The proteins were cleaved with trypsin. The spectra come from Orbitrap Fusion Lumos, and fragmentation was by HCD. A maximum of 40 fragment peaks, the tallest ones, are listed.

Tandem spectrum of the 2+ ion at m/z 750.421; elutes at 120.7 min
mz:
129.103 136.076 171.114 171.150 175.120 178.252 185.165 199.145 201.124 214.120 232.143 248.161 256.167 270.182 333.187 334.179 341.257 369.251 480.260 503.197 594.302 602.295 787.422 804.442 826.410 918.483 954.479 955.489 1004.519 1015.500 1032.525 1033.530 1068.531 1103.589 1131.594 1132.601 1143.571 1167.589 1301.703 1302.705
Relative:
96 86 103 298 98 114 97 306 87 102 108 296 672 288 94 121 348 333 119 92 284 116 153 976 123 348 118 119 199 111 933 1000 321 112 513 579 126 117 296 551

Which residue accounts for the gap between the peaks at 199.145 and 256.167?
Gap: 57.022 | Match: glycine (G) | Residue mass: 57.021

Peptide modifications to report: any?
Negative.

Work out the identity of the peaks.
- y1+, 175.12
- y2+, 232.14
- y3+, 333.19
- y4+, 480.26
- y5+, 594.30
- y7+, 804.44
- y8+, 918.48
- y9+, 1032.53
- y10+, 1131.59
- y12+, 1301.70
- b2+, 199.15
- b3+, 256.17
- b4+, 369.25
- y9-NH3+, 1015.50
- a2+, 171.15
- a4+, 341.26
- internal-GL, 171.11
- internal-VN, 214.12
- internal-VGL, 270.18
- y9+ iso1, 1033.53
- y10+ iso1, 1132.60

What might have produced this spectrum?
#1 VVGLVNNPINFTGR (prob. 99%)

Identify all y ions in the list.
y1, y2, y3, y4, y5, y7, y8, y9, y10 and y12.

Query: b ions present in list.
b2, b3 and b4.

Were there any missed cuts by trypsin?
None present.

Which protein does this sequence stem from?
Adenylosuccinate lyase (adsl-1, Q21774), residues 433 to 446.